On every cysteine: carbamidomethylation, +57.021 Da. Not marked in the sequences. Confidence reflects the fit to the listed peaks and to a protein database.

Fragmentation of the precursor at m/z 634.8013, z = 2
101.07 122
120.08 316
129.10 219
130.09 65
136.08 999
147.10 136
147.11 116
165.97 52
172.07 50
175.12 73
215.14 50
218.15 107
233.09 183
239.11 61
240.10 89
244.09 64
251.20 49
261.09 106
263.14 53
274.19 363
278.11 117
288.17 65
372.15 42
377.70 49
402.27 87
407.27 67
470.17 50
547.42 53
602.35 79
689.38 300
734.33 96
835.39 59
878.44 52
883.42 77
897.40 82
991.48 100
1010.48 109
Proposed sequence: YNNGMSAEAIAK (0.99)
Mods: none; Molecular formula: C53H85N15O19S; Error: +1.1 ppm; Cleavages seen: 6 of 11; Protein's organism: Bacillus amyloliquefaciens; Observed mass: 1267.588 Da; Residues the ladder does not order: Y1-N2, N3-M5, A7-E8, A9-I10
Peak annotations:
- y1-H2O+, 129.10
- y1-NH3+, 130.09
- imm. Y, 136.08
- y1+, 147.11
- int NG, 172.07
- y2+, 218.15
- b2-NH3+, 261.09
- b2+, 278.11
- y4+, 402.27
- y6+, 602.35
- y7+, 689.38
- y10+, 991.48

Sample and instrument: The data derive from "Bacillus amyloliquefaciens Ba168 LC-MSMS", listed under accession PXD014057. The sample under study is from Bacillus amyloliquefaciens. Recorded for this sample: strain: Ba168 (CGMCC 6462); material: culture supernatant proteins; medium: inorganic nitrogen medium (glucose, ammonium sulfate); time: 72 h; extract: ammonium sulfate precipitate, tryptic digest. Digestion was done with trypsin. Instrument = Q Exactive.